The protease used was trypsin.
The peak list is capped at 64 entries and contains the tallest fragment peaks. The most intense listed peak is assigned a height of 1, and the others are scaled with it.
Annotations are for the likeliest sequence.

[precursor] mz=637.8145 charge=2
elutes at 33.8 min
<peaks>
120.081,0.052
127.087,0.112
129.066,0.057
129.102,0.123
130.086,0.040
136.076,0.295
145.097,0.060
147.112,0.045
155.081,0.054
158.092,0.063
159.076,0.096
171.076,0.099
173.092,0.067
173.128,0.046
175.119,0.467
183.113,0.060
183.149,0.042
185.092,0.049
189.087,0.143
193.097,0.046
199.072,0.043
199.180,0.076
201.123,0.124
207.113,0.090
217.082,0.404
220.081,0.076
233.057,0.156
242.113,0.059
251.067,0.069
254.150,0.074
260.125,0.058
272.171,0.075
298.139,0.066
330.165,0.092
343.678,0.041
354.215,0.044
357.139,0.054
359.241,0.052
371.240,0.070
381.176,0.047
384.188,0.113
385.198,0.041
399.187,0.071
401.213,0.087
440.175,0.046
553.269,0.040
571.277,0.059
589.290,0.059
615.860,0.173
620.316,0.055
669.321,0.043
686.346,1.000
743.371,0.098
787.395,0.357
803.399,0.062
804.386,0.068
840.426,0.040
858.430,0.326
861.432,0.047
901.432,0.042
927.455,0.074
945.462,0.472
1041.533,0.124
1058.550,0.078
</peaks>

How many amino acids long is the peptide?
Residues: 12.

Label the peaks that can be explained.
945.462 y9, 175.119 y1, 217.082 b2, 787.395 y7, 858.430 y8, 189.087 a2, 1041.533 y10-NH3, 201.123 internal-LS, 384.188 y3-NH3, 159.076 internal-SA, 330.165 b3, 401.213 y3, 1058.550 y10, 927.455 y9-H2O, 399.187 b4-H2O, 173.092 internal-AT, 158.092 y1-NH3, 145.097 internal-AT-CO, 183.113 internal-LS-H2O, 589.290 b6, 242.113 internal-SAT-H2O, 571.277 b6-H2O, 260.125 internal-SAT, 155.081 internal-AT-H2O, 185.092 internal-PS, 173.128 internal-LS-CO, 199.072 b2-H2O, 669.321 y6-NH3, 343.678 y6^2+, 385.198 y7-H2O^2+, 840.426 y8-H2O

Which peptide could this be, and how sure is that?
TDLSATPSTPER
How sure: almost certain, 99%
Runners-up: none in contention

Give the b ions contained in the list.
b2, b3 and b6.